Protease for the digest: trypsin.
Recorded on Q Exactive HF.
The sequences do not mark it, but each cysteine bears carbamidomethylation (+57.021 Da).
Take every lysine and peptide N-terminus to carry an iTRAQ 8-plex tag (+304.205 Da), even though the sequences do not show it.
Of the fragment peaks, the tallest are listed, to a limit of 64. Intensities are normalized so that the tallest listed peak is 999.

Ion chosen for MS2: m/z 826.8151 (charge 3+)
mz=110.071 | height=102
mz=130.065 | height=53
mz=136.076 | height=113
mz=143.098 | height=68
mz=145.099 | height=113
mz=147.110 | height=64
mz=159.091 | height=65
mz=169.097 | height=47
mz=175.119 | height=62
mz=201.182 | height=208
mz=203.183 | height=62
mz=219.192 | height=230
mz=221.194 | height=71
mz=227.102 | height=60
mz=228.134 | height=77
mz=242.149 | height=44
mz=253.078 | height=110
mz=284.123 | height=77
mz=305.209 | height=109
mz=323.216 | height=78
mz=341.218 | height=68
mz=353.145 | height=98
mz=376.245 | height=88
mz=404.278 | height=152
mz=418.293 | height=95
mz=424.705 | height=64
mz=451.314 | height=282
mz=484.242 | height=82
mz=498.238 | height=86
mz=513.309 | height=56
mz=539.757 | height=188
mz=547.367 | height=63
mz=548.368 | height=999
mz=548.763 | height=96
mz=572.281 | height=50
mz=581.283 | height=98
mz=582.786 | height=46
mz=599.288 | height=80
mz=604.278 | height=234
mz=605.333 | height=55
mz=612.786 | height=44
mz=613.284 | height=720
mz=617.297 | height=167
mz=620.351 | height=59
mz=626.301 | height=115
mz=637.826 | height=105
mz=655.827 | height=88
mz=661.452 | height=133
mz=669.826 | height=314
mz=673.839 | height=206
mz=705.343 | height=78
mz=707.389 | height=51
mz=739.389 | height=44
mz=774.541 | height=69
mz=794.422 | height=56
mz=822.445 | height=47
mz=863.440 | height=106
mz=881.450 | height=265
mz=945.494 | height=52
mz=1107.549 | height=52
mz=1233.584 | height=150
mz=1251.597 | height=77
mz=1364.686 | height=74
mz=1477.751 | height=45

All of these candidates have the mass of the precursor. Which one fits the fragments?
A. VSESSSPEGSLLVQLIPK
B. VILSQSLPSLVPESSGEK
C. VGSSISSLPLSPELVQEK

A
Matching b and y ions: 13 for A, 2 for B and 2 for C.

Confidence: high
Ion assignments:
284.123  int PEG
341.218  int LVQ
404.278  b_1
451.314  y_1
484.242  int PEGSL
548.368  y_2
620.351  b_3
661.452  y_3
707.389  b_4
774.541  y_4
794.422  b_5
863.440  b_6-H2O
881.450  b_6
1107.549  b_8
1233.584  b_10-H2O
1251.597  b_10
1364.686  b_11
1477.751  b_12